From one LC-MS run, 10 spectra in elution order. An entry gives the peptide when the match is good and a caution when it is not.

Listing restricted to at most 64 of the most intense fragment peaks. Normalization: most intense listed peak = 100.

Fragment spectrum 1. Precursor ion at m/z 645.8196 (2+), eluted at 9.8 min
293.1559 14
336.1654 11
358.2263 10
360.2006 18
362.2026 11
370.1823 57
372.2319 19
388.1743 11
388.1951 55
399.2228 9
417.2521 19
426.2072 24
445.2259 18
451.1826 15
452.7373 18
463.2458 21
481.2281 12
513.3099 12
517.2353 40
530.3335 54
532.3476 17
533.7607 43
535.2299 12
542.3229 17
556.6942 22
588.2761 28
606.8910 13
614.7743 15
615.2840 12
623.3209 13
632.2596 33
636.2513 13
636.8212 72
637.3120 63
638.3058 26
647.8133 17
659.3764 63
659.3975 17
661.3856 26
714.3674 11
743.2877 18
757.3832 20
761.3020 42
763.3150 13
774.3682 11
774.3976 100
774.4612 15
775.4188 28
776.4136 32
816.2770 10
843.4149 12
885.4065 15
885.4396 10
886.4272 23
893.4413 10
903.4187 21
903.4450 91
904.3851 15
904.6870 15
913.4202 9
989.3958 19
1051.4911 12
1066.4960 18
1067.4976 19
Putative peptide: unknown

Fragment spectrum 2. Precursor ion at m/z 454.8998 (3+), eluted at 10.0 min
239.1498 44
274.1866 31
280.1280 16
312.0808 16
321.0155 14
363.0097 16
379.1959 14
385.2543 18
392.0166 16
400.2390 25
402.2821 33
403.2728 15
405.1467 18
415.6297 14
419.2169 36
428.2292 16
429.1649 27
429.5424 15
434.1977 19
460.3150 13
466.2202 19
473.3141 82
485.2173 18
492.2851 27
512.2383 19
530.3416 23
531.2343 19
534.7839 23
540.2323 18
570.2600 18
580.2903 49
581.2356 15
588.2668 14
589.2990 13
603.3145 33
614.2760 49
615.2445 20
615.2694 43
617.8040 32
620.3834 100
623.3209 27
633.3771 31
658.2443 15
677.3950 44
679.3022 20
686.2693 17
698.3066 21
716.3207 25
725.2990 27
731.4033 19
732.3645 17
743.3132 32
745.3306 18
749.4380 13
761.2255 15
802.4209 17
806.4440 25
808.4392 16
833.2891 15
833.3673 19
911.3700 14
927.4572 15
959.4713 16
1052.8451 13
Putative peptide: KPSDE(cam)EFAVRK
Reliability: 40%
Competing matches: KPSDEE(cam)FAVRK - 10%; KPSD(cam)EEFAVRK - 5%
These differ only in where the modification sits.
Annotation for the leading candidate: y5 = 620.3834; y4 = 473.3141; b5 = 614.2760; y3 = 402.2821; b6 = 743.3132; y10(2+) = 617.8040; b6-18 = 725.2990; y3-17 = 385.2543; y6 = 749.4380

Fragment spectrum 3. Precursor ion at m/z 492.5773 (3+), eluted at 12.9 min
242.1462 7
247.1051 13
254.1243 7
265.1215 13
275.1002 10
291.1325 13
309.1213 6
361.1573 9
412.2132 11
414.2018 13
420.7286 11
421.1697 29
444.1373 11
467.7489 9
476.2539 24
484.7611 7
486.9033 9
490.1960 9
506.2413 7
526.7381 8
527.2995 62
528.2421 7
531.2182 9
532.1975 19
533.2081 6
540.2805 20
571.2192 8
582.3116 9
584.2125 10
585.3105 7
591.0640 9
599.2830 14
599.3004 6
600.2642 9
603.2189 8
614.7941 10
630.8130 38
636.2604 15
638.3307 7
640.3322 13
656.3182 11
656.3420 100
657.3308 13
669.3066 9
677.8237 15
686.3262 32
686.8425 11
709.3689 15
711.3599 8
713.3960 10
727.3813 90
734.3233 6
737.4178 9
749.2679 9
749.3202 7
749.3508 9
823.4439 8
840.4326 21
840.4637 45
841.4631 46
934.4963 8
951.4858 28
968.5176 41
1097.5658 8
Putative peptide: SQYEQLAE(-h2o)QNRK
Reliability: 40%
Competing matches: none
Annotation: y5 = 656.3420; y6 = 727.3813; y4-18 = 527.2995; y7 isotope = 841.4631; y7 = 840.4637; y8 = 968.5176; y10(2+) = 630.8130; y11-17(2+) = 686.3262; internal QYE = 421.1697; y8-17 = 951.4858; y8-17(2+) = 476.2539; y9-18(2+) = 540.2805; y6-18 = 709.3689; b5 = 636.2604; y7(2+) = 420.7286; precursor-17(3+) = 486.9033; b6 = 749.3508; b4-18 = 490.1960; y9 = 1097.5658; y7-17 = 823.4439; y5-18 = 638.3307; internal QL = 242.1462; y8(2+) = 484.7611

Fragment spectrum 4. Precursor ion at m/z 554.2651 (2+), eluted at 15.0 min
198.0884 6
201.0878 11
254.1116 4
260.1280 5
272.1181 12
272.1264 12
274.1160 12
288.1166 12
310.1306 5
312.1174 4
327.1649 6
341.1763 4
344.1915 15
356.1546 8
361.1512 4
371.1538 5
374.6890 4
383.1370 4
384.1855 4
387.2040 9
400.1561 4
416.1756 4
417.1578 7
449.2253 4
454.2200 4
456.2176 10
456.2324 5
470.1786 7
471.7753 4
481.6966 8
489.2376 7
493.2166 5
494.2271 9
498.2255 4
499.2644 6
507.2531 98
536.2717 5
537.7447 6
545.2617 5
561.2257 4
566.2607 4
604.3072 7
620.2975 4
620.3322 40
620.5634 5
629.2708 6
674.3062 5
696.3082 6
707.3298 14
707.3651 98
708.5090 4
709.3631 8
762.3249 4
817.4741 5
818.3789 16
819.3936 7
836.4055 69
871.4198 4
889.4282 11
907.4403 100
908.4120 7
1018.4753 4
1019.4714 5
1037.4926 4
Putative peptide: AEAESLYQS(-h2o)K
Reliability: 90%
Competing matches: none
Annotation: y8 = 907.4403; y6 = 707.3651; y4 = 507.2531; y7 = 836.4055; y5 = 620.3322; y3 = 344.1915; internal AES = 288.1166; b3 = 272.1264; y8-18 = 889.4282; b2 = 201.0878; internal EAES = 417.1578; y7-17 = 819.3936; y4-18 = 489.2376; b5-18 = 470.1786; y3-17 = 327.1649; y9-17 = 1019.4714; precursor-18(2+) = 545.2617; b3-18 = 254.1116; y8(2+) = 454.2200; y9-18 = 1018.4753

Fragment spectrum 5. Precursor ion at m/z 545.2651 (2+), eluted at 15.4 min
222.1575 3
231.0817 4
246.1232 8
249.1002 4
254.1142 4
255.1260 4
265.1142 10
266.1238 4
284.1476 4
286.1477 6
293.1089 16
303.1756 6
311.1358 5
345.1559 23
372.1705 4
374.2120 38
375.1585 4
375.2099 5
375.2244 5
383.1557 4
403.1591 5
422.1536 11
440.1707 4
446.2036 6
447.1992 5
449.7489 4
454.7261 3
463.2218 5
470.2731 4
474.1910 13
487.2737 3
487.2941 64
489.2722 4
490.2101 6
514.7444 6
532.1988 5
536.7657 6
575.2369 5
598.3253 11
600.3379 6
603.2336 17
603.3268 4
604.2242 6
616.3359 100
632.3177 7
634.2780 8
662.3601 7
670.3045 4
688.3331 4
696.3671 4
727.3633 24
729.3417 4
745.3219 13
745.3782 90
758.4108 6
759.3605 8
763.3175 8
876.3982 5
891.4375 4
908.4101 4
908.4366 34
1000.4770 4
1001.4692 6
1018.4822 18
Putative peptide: unassigned

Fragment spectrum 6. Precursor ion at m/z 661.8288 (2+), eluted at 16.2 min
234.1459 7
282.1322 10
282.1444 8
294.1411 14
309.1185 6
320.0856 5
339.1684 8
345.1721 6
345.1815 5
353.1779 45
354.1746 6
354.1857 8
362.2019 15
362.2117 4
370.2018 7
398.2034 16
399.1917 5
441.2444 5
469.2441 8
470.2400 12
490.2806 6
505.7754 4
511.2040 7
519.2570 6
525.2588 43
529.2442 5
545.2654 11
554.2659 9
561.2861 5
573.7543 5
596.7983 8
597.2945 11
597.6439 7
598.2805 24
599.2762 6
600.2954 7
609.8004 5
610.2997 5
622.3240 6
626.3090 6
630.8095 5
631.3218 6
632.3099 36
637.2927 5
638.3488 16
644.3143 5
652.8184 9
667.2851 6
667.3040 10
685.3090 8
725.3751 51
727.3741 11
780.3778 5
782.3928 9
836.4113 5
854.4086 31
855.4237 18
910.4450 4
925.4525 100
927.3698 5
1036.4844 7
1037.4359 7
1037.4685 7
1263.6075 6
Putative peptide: SKAE(-h2o)AESLYQSK
Reliability: 60%
Competing matches: S(-h2o)KAEAESLYQSK - 20%
These differ only in where the modification sits.
Annotation for the leading candidate: y8 = 925.4525; y6 = 725.3751; y4 = 525.2588; y7 = 854.4086; b6 = 598.2805; y5 = 638.3488; b4 = 398.2034; y3 = 362.2019; b10(2+) = 545.2654; b7-18 = 667.3040; y10(2+) = 554.2659; precursor-18(2+) = 652.8184; y6-18(2+) = 354.1857; b5 = 469.2441; b7 = 685.3090; y2 = 234.1459; y9 = 1036.4844; b8-18 = 780.3778; y7-18 = 836.4113; y11-17(2+) isotope = 610.2997; y3-17 = 345.1815; a5 = 441.2444; y11-17(2+) = 609.8004

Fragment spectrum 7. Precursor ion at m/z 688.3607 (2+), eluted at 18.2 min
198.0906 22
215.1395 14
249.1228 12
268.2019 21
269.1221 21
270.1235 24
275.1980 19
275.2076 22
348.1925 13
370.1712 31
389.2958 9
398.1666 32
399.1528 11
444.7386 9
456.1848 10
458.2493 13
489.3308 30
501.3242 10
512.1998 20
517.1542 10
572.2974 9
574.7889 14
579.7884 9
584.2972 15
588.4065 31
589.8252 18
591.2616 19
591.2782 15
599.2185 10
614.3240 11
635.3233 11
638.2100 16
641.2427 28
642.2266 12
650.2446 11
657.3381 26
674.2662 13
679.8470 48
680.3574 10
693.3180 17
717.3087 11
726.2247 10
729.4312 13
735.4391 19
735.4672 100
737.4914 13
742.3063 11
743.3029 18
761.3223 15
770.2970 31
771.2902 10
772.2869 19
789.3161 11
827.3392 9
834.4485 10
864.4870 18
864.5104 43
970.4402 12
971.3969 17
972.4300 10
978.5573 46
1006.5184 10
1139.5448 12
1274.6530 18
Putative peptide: T(-h2o)NAENEFVTIKK
Reliability: 85%
Competing matches: none
Annotation: y6 = 735.4672; precursor-17(2+) = 679.8470; y8 = 978.5573; y7 = 864.5104; b4 = 398.1666; a4 = 370.1712; b7-18 = 770.2970; y5 = 588.4065; y4 = 489.3308; b6 = 641.2427; y2 = 275.2076; b2 = 198.0906; b3 = 269.1221; b5 = 512.1998; y10(2+) = 589.8252; y11-18 = 1274.6530; b9-17 = 971.3969; internal TI = 215.1395; internal FVT = 348.1925; b9-18 = 970.4402; b7-17 = 771.2902

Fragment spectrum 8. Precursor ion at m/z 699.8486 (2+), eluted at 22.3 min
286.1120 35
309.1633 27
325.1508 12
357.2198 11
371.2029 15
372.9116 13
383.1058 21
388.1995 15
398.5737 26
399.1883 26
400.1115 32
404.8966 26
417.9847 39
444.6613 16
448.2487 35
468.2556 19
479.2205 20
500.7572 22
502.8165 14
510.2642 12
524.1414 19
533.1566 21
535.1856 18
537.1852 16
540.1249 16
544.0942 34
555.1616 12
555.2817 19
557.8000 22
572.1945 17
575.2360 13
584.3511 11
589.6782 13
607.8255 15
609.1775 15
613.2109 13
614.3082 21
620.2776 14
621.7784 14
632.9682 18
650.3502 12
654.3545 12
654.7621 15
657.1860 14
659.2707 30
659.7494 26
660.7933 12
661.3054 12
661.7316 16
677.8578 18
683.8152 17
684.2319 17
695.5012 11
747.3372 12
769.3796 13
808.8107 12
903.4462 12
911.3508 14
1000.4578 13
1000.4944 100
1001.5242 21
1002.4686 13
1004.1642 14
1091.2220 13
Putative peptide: GNNLPSPVGN(deam)SVSR
Reliability: 65%
Competing matches: none
Annotation: y10 = 1000.4944; y4 = 448.2487; b3 = 286.1120; b4 = 399.1883; y10(2+) = 500.7572; y12(2+) = 614.3082; b5-17 = 479.2205; a4 = 371.2029; y9 = 903.4462

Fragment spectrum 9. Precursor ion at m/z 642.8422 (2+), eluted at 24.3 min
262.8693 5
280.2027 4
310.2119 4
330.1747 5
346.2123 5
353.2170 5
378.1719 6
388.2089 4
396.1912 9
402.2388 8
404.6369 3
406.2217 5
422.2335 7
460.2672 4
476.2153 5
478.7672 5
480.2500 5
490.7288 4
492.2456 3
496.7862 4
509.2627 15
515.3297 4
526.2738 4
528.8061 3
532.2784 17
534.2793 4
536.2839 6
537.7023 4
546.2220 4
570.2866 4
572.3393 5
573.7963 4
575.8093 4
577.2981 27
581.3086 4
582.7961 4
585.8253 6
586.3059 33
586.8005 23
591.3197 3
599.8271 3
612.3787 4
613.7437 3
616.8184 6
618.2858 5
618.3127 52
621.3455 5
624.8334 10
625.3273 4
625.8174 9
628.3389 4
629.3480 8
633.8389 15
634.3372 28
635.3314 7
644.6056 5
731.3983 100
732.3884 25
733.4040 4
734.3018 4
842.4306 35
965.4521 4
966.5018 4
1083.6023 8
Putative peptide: NSKIE(-h2o)ISELNR
Reliability: 90%
Competing matches: none
Annotation: y6 = 731.3983; y5 = 618.3127; y7 = 842.4306; precursor-17(2+) = 634.3372; y10-17(2+) = 577.2981; precursor-18(2+) = 633.8389; y3 = 402.2388; y9 = 1083.6023; y10(2+) = 585.8253; b5-18 = 536.2839; b3 = 330.1747; internal KIE(-h2o) = 353.2170

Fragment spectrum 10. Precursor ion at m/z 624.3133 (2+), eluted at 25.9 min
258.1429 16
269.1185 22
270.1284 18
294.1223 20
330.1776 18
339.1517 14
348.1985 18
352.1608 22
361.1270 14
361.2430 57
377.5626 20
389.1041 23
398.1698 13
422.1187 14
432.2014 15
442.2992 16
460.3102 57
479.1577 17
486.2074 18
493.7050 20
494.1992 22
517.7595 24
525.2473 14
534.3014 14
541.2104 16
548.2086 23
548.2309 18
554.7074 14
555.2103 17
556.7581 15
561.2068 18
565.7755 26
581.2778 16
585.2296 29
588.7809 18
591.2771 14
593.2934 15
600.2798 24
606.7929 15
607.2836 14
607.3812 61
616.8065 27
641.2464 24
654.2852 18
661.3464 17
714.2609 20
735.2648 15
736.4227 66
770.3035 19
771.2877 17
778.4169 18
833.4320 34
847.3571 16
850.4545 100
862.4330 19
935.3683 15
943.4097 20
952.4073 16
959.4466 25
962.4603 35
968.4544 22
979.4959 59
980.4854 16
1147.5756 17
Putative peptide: T(-h2o)NAENEFVTIK
Reliability: 85%
Competing matches: none
Annotation: y7 = 850.4545; y6 = 736.4227; y5 = 607.3812; y8 = 979.4959; y3 = 361.2430; y4 = 460.3102; y8-17 = 962.4603; y7-17 = 833.4320; b6 = 641.2464; b3 = 269.1185; b5-18 = 494.1992; b7-18 = 770.3035; y10-17 = 1147.5756; b7-17 = 771.2877; y4-18 = 442.2992; b4 = 398.1698

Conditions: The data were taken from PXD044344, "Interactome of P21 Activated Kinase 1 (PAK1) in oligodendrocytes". The origin of the sample is Rattus norvegicus. The study asks which proteins bind P21-activated kinase 1 (PAK1) in oligodendrocytes, to find candidate regulators that keep PAK1 inactive during myelin formation. PAK1 was immunoprecipitated from primary rat oligodendrocyte cultures and its binding partners were identified by mass spectrometry. RIPA lysates of primary rat oligodendrocytes (4 days in vitro); anti-PAK1 immunoprecipitation on protein A/G magnetic beads; short SDS-PAGE, in-gel trypsin digestion, C18 StageTips; nanoElute C18 (Aurora 25 cm) on timsTOF Pro, DDA-PASEF. Sample details: material: primary oligodendrocyte culture cells; treatment: anti-PAK1 immunoprecipitation; time: 4 days in vitro; extract: PAK1 immunoprecipitate, in-gel trypsin digest. Protease: trypsin. The mass spectrometer used for acquisition was timsTOF Pro.